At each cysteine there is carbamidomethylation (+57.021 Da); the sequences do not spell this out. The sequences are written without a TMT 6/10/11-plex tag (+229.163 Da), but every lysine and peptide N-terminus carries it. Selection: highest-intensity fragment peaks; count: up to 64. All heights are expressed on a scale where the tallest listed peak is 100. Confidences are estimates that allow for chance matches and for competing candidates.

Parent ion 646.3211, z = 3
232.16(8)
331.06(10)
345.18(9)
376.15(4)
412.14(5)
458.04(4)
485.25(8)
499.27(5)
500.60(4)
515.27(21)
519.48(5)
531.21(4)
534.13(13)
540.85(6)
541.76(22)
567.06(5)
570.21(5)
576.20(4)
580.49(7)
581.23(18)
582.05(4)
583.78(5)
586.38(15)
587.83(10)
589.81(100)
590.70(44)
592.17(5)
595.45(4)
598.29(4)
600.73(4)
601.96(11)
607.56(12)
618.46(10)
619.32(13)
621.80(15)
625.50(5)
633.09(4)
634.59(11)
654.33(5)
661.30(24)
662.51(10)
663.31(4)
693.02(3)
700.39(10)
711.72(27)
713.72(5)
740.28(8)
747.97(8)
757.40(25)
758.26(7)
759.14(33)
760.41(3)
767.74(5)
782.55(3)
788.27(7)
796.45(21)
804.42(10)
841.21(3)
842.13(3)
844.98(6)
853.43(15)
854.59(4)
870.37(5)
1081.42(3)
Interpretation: S(+79.97)NTM(+15.99)PPNLGNAGLLGR
Assignment confidence: 0.80
Other possibilities: SNT(+79.97)M(+15.99)PPNLGNAGLLGR 0.20
These differ only in where the modification sits.
From protein: SH3KBP1-binding protein 1 (SHKBP1, Q8TBC3)
Residues: 161-176
Organism: Homo sapiens
Matched peaks (first sequence): y2+ = 232.16, y3+ = 345.18, y5+ = 515.27, b8-H3PO4++ or y11++ = 541.76, b9-H3PO4++ = 570.21, y6+ = 586.38, y12++ = 589.81, b9++ = 619.32, b4-H3PO4+ = 661.30, y7+ = 700.39, b11++ = 711.72, b12++ = 740.28, b13-H3PO4++ = 747.97, y8+ = 757.40, b4+ = 759.14, b14-H3PO4++ = 804.42, b14++ or y9-NH3+ = 853.43

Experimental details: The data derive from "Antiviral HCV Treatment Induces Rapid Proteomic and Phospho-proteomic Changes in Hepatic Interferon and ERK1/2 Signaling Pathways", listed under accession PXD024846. The biological material was derived from Homo sapiens. The sample: material: liver biopsy; clinical group: chronic hepatitis C virus infection; treatment: before and after direct-acting antiviral therapy mixed in TMT plex. The instrument in this experiment was Orbitrap Fusion. Fragment masses are of low resolution, good to about 0.5 m/z.